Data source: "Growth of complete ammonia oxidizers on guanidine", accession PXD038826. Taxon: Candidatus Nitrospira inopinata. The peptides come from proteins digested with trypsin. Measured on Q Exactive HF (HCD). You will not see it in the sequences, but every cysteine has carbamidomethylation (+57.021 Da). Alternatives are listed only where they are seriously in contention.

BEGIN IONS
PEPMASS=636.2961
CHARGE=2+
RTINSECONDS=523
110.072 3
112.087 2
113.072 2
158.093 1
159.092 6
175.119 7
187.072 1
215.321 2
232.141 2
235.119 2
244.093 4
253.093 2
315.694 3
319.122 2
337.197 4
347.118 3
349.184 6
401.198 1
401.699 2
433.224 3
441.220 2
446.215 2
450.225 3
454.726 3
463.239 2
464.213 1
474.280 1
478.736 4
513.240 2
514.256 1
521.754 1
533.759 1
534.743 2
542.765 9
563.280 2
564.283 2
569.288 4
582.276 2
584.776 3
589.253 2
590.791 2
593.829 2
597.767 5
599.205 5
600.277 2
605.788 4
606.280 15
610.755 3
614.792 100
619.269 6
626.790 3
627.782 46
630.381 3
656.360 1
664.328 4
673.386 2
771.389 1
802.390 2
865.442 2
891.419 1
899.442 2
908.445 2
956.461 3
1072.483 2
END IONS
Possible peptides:
  WCHDRNK(carb)GR (prob. 0.45)
Fragment assignments:
175.119  y1
232.141  y2
673.386  y5
337.197  y5^2+
463.239  y7^2+
347.118  b2
599.205  b4
158.093  y1-NH3
656.360  y5-NH3
771.389  y6-NH3
908.445  y7-NH3
454.726  y7-NH3^2+
534.743  y8-NH3^2+
319.122  a2
627.782  prec-NH3^2+
110.072  imm. H
112.087  imm. R-NH3
159.092  imm. W